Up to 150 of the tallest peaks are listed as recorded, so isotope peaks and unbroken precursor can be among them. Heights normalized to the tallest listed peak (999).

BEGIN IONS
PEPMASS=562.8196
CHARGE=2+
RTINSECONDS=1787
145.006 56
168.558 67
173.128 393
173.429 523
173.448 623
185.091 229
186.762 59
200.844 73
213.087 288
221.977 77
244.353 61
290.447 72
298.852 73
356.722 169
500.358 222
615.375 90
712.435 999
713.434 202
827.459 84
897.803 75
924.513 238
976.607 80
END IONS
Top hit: SIPDPDLVIR
Certainty: confident
Modified residues: none
Molecular formula: C50H85N13O16
Backbone bonds with an ion: 5 of 9
From protein: Isoprenyl transferase (uppS, Q185S4)
Position in protein: 182-191
Taxon: Clostridioides difficile
Observed mass: 1123.625 Da
Peak assignments: 500.358 is y4, 615.375 is y5, 712.435 is y6, 356.722 is y6++, 827.459 is y7, 924.513 is y8, 173.128 is a2, 185.091 is internal PD-CO, 213.087 is internal PD, 713.434 is y6 iso1

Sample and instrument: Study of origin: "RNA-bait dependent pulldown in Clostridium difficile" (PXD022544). Origin (species): Clostridioides difficile 630. Sample details: strain: 630; material: cell lysate; extract: RNA-bait pull-down eluate (streptavidin beads). Digestion protease: trypsin. Instrument and fragmentation method: Orbitrap Fusion, HCD.